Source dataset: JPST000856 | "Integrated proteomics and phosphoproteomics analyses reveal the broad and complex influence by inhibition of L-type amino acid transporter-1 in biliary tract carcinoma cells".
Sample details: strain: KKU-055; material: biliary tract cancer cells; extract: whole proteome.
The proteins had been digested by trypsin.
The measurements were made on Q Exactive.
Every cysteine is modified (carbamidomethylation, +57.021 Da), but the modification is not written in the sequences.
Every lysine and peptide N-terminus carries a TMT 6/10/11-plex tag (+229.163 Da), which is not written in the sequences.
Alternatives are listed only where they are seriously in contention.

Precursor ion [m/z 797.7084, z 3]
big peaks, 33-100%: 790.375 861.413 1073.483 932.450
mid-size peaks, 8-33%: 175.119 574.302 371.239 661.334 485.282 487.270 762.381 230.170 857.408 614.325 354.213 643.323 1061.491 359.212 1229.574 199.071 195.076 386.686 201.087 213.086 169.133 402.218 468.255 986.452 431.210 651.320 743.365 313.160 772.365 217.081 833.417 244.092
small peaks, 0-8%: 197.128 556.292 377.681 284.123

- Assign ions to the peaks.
  175.119,y_1 +R
371.239,y_3 +PV
485.282,y_4 +N
614.325,y_5 +E
743.365,y_6 +E
857.408,y_7 +N
986.452,y_8 +E
1073.483,y_9 +S
1229.574,y_11 +GV
359.212,b_1 +E
487.270,b_2 +Q
574.302,b_3 +S
661.334,b_4 +S
790.375,b_5 +E
861.413,b_6 +A
932.450,b_7 +A
1061.491,b_8 +E
354.213,y_3-17
468.255,y_4-17
556.292,b_3-18
643.323,b_4-18
772.365,b_5-18
762.381,a_5
833.417,a_6
169.133,int PV-28
197.128,int PV
199.071,int SE-18
201.087,int EA
217.081,int SE
244.092,int EN
230.170,whole tag

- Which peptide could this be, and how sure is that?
  EQSSEAAETGVSENEENPVR - 99%